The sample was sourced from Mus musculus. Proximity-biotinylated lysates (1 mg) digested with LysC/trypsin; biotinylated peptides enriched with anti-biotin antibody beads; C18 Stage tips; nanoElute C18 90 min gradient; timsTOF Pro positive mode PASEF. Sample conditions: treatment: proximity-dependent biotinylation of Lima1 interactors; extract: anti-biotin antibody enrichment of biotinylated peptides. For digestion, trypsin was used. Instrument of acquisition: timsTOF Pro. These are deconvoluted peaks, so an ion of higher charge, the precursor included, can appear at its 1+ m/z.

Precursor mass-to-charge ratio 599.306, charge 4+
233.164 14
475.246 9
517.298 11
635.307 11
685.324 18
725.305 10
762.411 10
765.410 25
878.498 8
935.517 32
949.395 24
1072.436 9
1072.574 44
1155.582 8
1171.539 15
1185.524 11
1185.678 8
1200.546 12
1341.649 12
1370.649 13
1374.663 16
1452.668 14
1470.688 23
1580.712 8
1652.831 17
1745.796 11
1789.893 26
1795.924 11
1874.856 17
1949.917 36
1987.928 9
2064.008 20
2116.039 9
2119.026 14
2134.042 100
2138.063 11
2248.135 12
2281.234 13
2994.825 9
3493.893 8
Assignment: FIALC(cam)HENHSLHGITFEQIK (confidence 99%)
Elemental formula: C108H164N30O30S
Theoretical neutral mass: 2393.1950 Da
Share of listed intensity explained: 48%
Protein: Probable helicase with zinc finger domain (Helz, Q6DFV5)
Location: 1067-1086
Taxon: Mus musculus
Residues the ladder does not order: F1-I2, A3-L4, N8-L11, T15-F16, E17-K20
Annotation: 517.298 is y4+, 765.410 is y6+, 878.498 is y7+, 935.517 is y8+, 1072.574 is y9+, 762.411 is y13++, 1652.831 is y14+, 1789.893 is y15+, 1949.917 is y16+, 2134.042 is y18+, 2116.039 is y18-H2O+, 233.164 is a2+